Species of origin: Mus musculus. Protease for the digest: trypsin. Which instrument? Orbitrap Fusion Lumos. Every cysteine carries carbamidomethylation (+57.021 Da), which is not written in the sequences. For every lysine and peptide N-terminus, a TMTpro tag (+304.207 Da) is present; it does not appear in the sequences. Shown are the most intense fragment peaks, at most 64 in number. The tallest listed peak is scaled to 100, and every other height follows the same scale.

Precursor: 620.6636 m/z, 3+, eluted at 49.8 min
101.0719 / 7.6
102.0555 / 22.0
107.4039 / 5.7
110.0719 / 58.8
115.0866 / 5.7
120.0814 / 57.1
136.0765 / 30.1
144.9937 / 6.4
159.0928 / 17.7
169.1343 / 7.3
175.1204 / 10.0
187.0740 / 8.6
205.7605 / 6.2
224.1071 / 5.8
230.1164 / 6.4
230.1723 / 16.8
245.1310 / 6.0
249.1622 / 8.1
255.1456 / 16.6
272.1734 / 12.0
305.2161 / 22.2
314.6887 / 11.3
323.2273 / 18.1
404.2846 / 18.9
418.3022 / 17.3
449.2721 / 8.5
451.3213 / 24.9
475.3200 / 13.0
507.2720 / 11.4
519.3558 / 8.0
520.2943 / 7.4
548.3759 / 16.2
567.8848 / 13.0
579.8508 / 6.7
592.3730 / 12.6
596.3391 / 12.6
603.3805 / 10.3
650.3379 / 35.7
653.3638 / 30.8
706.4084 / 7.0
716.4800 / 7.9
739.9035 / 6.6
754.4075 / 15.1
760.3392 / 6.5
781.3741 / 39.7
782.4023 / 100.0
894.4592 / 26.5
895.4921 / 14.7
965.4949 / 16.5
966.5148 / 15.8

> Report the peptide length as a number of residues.
14 residues long.

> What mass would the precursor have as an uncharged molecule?
It is 1858.969 Da, since (m/z − 1.00728) × 3 gives that value.

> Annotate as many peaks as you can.
175.1204 [y1] | 272.1734 [y2] | 650.3379 [y5] | 781.3741 [y6] | 894.4592 [y7] | 965.4949 [y8] | 449.2721 [b2] | 596.3391 [b3] | 653.3638 [b4] | 782.4023 [b5] | 895.4921 [b6] | 255.1456 [y2-NH3] | 754.4075 [a5] | 187.0740 [internal GE] | 102.0555 [Imm-E] | 120.0814 [Imm-F] | 136.0765 [Imm-Y] | 305.2161 [cleaved tag]

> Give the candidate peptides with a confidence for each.
GSFGELALMYNTPR
P(correct): 0.99
Other possibilities: nothing close